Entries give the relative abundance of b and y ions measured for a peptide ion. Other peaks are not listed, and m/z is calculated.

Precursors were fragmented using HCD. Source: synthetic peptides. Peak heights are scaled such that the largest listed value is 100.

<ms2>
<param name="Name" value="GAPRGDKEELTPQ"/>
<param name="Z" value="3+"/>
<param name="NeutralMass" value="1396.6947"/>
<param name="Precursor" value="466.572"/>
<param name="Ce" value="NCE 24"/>
<x>577.794 244.129 626.320 635.325 147.076 527.270 129.066 470.728 226.119 345.177 554.268 682.363 406.206 811.406 382.220 940.448</x>
<intensity>100 78 19 18 17 13 7 5 4 4 4 3 2 2 1 1</intensity>
<ion>"b(11)++" "y(2)" "b(12)++" "y(11)++" "y(1)" "b(10)++" "b(2)" "b(9)++" "b(3)" "y(3)" "b(6)" "b(7)" "b(8)++" "b(8)" "b(4)" "b(9)"</ion>
</ms2>

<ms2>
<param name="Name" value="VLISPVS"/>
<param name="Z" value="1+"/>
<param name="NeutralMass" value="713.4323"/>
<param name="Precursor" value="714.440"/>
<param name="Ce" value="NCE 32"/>
<x>302.171 213.160 389.203 413.276 326.244 205.118 510.329 609.397 502.287</x>
<intensity>100 54 46 17 16 8 5 3 2</intensity>
<ion>"y(3)" "b(2)" "y(4)" "b(4)" "b(3)" "y(2)" "b(5)" "b(6)" "y(5)"</ion>
</ms2>

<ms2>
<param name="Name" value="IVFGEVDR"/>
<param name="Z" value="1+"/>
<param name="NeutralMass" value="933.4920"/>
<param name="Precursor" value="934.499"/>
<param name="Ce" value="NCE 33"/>
<x>175.119 389.214 546.292 213.160 290.146 417.250 722.347 360.228 645.361</x>
<intensity>100 18 15 14 7 7 7 6 4</intensity>
<ion>"y(1)" "y(3)" "b(5)" "b(2)" "y(2)" "b(4)" "y(6)" "b(3)" "b(6)"</ion>
</ms2>

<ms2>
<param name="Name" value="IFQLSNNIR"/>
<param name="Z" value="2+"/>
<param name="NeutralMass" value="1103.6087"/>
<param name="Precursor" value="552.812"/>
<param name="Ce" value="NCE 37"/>
<x>716.405 844.464 603.321 175.119 991.532 261.160 389.218 516.289 288.203 402.246 302.164</x>
<intensity>100 95 85 28 23 20 14 14 11 9 1</intensity>
<ion>"y(6)" "y(7)" "y(5)" "y(1)" "y(8)" "b(2)" "b(3)" "y(4)" "y(2)" "y(3)" "y(5)++"</ion>
</ms2>